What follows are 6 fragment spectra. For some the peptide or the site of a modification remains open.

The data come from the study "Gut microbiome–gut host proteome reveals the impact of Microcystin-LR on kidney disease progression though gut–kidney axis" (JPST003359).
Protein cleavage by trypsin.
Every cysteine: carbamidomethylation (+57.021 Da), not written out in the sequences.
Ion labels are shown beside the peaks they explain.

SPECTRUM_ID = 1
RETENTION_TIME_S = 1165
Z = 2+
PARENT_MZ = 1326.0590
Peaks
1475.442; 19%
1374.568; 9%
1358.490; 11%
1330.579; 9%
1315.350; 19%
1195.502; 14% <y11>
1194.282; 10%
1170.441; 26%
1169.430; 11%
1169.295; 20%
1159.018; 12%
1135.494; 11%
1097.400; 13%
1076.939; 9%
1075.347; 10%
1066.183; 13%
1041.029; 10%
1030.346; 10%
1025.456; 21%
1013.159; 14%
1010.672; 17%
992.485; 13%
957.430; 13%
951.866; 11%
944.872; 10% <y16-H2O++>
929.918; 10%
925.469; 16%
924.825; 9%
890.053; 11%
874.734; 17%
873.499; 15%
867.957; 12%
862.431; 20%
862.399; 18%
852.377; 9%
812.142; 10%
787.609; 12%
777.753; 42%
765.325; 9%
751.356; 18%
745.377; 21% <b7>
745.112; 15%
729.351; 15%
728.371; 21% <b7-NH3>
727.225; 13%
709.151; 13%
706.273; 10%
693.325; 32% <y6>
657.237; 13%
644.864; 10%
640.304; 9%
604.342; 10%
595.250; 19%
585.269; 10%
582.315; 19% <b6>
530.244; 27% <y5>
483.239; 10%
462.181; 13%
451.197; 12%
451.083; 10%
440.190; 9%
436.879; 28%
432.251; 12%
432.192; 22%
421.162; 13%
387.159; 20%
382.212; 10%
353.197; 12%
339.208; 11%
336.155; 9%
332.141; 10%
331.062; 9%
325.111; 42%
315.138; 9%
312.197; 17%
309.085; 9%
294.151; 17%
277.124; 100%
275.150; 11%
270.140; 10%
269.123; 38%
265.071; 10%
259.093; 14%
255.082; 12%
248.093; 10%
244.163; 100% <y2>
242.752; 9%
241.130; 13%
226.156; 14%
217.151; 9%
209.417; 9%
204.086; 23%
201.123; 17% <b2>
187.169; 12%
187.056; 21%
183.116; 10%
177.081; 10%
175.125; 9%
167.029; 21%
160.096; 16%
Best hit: VTIPGNYYQ[+0.9840]QMCGLCGDYNGDPK
Confidence: 20%
Close rivals: VTIPGNYYQQ[+0.9840]MCGLCGDYNGDPK [15%]; VTIPGNYYQQMCGLCGDYNGDPK selected as M+1 [15%]

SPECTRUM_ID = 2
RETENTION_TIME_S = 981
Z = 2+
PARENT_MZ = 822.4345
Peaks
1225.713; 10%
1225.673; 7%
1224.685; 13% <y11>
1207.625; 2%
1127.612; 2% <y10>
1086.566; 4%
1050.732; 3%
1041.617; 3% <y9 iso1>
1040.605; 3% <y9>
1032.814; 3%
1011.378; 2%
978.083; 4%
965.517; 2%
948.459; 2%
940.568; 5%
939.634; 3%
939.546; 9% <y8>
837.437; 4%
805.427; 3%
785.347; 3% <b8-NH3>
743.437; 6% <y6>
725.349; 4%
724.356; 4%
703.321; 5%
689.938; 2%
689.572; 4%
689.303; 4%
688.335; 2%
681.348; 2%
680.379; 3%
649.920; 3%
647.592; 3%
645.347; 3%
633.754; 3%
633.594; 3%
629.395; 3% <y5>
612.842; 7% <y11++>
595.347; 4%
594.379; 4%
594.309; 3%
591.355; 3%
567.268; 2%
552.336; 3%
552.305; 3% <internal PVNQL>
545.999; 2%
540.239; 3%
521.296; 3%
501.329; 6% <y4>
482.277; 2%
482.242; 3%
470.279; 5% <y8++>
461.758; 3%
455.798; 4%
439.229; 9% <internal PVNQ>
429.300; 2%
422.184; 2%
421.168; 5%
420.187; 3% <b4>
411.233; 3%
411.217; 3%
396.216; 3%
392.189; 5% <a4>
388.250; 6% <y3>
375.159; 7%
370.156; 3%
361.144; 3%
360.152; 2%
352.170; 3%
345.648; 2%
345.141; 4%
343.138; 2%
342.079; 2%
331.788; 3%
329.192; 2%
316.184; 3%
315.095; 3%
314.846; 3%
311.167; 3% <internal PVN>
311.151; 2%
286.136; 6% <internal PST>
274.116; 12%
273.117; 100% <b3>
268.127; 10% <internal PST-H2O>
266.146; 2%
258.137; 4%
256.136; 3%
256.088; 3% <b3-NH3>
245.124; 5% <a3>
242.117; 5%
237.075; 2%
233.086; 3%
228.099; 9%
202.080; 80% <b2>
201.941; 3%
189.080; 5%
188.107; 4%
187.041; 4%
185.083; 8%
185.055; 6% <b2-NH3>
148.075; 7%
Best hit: SNAFPSTPVNQLQLK
Confidence: 99%
Close rivals: none close
Mods: none; Share of listed intensity explained: 52%; Bond coverage: 10 of 14

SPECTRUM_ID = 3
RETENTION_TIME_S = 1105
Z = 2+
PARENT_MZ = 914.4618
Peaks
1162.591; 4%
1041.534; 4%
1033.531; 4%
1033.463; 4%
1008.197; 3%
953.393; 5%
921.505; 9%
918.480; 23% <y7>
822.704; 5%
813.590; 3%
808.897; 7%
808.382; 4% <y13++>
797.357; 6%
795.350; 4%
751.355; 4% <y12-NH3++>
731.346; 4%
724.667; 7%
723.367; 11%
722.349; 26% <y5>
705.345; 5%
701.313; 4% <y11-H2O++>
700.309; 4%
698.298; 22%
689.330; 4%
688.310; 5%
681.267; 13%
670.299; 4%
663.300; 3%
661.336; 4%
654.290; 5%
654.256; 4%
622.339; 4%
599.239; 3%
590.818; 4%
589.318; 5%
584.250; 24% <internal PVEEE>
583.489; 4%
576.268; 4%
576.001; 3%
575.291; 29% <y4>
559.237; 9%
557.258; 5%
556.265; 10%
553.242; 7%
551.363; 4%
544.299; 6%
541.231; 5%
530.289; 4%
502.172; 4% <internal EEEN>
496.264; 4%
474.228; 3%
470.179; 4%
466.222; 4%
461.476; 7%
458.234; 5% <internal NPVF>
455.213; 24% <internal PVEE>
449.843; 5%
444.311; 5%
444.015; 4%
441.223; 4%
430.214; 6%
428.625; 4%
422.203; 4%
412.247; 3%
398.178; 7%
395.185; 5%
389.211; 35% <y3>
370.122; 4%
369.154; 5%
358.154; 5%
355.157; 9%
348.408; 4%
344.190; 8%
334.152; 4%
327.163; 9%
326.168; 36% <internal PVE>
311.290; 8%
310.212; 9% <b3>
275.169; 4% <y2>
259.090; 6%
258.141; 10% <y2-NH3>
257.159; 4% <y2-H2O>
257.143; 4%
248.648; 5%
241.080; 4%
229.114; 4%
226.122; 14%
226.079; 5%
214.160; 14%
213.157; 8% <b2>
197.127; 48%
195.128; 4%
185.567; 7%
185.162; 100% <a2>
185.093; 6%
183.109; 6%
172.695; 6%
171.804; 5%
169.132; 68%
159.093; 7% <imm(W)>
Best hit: VIPVEEENPVFWNQK
Confidence: 99%
Close rivals: none close
Mods: none; Share of listed intensity explained: 39%; Bond coverage: 7 of 14

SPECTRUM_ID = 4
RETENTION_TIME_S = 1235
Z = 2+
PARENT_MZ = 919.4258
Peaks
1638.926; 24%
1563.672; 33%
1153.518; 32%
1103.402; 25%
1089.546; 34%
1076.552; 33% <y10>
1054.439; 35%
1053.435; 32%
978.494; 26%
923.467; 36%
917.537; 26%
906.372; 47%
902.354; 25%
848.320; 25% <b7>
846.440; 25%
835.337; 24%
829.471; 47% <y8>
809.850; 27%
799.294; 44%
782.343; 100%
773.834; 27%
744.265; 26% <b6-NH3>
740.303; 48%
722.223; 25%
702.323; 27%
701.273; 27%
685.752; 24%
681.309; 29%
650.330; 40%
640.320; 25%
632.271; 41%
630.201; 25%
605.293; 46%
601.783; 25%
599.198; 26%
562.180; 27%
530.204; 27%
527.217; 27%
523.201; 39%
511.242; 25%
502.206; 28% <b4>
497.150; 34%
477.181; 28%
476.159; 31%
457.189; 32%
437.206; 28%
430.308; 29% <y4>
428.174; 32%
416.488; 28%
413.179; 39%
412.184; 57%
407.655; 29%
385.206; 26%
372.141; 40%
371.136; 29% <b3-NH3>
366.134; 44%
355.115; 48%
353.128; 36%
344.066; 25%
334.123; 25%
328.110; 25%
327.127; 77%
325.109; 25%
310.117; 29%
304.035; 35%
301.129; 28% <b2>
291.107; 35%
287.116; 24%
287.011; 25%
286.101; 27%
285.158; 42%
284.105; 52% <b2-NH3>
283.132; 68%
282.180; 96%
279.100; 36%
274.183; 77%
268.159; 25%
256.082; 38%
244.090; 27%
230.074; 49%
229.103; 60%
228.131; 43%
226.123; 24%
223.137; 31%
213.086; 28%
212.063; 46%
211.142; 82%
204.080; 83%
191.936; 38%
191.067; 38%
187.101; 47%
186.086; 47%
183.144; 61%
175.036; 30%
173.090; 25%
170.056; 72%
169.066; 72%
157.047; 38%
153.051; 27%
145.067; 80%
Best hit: WNSNCVSCGNDIALVK selected as M+1
Confidence: 60%
Close rivals: none close

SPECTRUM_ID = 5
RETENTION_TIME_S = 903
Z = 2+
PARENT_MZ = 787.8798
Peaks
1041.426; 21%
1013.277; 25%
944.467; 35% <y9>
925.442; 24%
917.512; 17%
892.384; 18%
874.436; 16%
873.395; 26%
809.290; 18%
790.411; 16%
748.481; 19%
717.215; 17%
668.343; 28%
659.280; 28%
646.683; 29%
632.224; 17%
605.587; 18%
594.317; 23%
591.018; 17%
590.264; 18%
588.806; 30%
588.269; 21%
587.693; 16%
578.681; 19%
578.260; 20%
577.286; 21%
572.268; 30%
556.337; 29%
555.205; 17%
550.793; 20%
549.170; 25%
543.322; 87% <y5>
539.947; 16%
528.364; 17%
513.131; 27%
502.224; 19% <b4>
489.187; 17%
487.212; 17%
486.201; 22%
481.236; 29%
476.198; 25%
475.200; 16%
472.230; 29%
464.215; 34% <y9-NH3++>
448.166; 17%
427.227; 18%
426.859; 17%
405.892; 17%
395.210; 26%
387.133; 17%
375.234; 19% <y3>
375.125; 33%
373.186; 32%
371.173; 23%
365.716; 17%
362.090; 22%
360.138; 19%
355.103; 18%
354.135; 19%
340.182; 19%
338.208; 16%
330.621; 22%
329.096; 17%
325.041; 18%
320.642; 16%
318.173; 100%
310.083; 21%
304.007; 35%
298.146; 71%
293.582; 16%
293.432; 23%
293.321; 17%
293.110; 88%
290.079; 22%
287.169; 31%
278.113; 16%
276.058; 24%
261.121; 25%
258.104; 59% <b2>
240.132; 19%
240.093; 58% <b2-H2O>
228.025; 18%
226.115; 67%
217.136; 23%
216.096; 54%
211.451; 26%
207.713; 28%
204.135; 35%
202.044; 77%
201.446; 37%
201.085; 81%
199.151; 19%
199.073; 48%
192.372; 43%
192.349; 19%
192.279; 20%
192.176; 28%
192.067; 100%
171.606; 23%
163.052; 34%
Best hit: EQLMQASQDPAVTR selected as M+1
Confidence: 30%
Close rivals: none close

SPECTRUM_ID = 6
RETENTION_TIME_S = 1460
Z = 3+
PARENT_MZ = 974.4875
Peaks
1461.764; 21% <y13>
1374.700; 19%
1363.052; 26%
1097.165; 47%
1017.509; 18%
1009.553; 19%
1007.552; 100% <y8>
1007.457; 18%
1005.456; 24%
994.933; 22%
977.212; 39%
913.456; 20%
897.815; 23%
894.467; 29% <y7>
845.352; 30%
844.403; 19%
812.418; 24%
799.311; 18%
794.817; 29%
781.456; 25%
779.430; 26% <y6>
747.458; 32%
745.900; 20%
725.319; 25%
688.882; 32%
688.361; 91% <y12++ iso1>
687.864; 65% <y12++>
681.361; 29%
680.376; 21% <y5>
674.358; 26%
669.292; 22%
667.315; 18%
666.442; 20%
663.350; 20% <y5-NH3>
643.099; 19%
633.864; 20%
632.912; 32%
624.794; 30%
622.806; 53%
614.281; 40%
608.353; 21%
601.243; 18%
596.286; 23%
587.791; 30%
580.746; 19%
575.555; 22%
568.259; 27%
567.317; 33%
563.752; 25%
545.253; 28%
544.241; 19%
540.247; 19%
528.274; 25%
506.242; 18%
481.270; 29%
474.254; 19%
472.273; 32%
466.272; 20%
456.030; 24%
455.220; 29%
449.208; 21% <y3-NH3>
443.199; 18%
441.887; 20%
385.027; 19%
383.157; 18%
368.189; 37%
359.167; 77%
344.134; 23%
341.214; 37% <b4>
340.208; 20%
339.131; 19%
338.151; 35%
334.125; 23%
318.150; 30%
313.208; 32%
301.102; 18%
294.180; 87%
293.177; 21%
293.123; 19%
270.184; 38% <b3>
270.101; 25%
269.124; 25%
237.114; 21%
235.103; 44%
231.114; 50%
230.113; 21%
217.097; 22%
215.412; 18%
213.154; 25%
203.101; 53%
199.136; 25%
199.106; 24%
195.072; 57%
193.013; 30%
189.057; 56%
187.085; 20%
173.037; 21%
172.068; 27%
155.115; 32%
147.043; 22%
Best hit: VIGAMGDSLTAGNGAGSSPGNVLDVLTQYR selected as M+1
Confidence: 75%
Close rivals: VIGAMGDSLTAGN[+0.9840]GAGSSPGNVLDVLTQYR [15%]